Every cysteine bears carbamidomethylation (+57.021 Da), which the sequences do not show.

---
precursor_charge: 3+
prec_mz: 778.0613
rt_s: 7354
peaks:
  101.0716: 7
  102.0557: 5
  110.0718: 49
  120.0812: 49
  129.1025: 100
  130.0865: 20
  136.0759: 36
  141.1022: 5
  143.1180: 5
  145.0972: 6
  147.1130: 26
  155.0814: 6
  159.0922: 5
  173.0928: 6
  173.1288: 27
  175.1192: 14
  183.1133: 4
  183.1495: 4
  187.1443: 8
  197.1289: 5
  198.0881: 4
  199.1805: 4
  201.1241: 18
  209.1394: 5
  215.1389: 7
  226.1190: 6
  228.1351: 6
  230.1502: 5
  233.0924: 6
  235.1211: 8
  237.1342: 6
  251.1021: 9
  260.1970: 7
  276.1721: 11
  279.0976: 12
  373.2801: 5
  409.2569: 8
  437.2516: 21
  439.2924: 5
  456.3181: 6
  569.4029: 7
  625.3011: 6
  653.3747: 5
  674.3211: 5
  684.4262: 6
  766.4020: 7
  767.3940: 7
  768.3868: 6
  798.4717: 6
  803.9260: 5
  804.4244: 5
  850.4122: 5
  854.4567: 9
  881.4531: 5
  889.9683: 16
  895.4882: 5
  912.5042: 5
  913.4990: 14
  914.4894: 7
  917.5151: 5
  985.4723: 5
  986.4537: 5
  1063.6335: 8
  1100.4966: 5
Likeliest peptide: YDFKATADDELSFKRGDILK (0.90)
Modified residues: none | Calculated monoisotopic mass: 2331.1747 Da | Precursor mass error: -5.4 ppm | Intensity explained: 48% | From protein: Growth factor receptor-bound protein 2 (GRB2, P62993) | Position in protein: 7-26 | Protein's organism: Homo sapiens | Residues whose order the peaks leave open: Y1-D2, F3-K4, A7-D9, E10-L11, S12-D17
Labelled peaks:
147.1130 → y(1)
260.1970 → y(2)
373.2801 → y(3)
187.1443 → y(3)^2
1063.6335 → y(9)
653.3747 → y(11)^2
803.9260 → y(14)^2
854.4567 → y(15)^2
889.9683 → y(16)^2
279.0976 → b(2)
625.3011 → b(5)
129.1025 → y(1)-H2O
130.0865 → y(1)-NH3
881.4531 → y(16)-NH3^2
251.1021 → a(2)
102.0557 → immonium E
120.0812 → immonium F
136.0759 → immonium Y
804.4244 → y(14)^2 isotope

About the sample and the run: The analysed material came from Homo sapiens. The sample was digested using trypsin. Precursor fragmentation: HCD.